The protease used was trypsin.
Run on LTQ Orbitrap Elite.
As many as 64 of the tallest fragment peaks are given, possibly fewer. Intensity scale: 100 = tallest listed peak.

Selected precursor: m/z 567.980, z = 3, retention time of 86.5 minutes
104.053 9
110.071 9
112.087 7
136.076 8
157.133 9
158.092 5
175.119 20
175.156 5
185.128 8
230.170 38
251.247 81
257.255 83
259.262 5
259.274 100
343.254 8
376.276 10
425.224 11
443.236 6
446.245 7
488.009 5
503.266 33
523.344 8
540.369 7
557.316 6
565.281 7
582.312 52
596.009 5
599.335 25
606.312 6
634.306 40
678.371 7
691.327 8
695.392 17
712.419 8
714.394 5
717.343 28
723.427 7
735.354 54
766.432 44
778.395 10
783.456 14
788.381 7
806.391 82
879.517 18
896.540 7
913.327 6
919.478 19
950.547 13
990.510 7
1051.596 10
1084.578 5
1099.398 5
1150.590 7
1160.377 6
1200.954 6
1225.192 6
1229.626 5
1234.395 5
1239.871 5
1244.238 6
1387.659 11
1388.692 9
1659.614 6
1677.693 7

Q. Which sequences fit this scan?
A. {"[TMT6plex]-SEGMTALAIGPNRR": "99%"}

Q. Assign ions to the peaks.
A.
- 104.05: imm(M)
- 112.09: imm(R-NH3)
- 157.13: AL-CO internal
- 158.09: y1-NH3
- 175.12: y1
- 185.13: AL internal
- 230.17: cleaved tag
- 425.22: GPNR internal
- 446.25: b2
- 503.27: b3
- 582.31: y5-NH3
- 599.34: y5
- 606.31: a4
- 634.31: b4
- 695.39: y6-NH3
- 712.42: y6
- 717.34: b5-H2O
- 735.35: b5
- 766.43: y7-NH3
- 778.40: a6
- 783.46: y7
- 788.38: b6-H2O
- 806.39: b6
- 879.52: y8-NH3
- 896.54: y8
- 919.48: b7
- 950.55: y9-NH3
- 990.51: b8
- 1051.60: y10-NH3